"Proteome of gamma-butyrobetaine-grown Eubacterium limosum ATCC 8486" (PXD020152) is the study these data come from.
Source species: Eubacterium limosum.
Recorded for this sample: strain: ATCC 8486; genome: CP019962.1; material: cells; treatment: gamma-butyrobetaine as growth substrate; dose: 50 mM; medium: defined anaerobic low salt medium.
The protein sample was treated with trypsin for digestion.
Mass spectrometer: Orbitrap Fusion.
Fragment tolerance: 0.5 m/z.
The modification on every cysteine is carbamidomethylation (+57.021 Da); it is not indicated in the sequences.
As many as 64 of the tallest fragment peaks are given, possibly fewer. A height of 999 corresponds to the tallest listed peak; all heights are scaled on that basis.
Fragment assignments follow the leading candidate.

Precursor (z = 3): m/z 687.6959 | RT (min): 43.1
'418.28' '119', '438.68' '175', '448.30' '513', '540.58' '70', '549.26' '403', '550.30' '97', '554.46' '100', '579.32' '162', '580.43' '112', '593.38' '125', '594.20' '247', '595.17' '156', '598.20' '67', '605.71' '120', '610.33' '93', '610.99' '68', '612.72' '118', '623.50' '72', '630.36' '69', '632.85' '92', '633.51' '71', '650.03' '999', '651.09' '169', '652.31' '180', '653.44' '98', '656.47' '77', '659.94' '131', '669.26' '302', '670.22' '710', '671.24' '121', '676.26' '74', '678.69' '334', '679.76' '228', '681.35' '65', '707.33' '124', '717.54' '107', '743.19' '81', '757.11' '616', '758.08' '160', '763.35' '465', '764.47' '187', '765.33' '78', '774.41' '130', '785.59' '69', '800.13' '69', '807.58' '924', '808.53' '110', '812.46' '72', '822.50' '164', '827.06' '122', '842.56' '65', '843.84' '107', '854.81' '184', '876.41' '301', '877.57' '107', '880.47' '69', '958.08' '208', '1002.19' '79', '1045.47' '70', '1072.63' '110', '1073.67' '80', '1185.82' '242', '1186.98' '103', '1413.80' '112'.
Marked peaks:
448.30  y4
549.26  y5
763.35  y7
876.41  y8
438.68  y8²⁺
610.33  y11²⁺
659.94  y12²⁺
842.56  b8
1072.63  b10
593.38  b11²⁺
650.03  b12²⁺
1413.80  b13
757.11  b14²⁺
807.58  b15²⁺
958.08  b18²⁺
880.47  y16-H2O²⁺
827.06  b16-H2O²⁺
707.33  b13²⁺ or y13-H2O²⁺
550.30  y5 iso1
764.47  y7 iso1
877.57  y8 iso1
1073.67  b10 iso1
Possible sequences:
  IGLAFQIVDDILDVTGDEK [0.99]
Elemental formula: C92H149N21O32
Monoisotopic mass: 2060.0678 Da
Explained intensity: 51%
Bond coverage: 9 of 18
Neutral mass: 2060.066 Da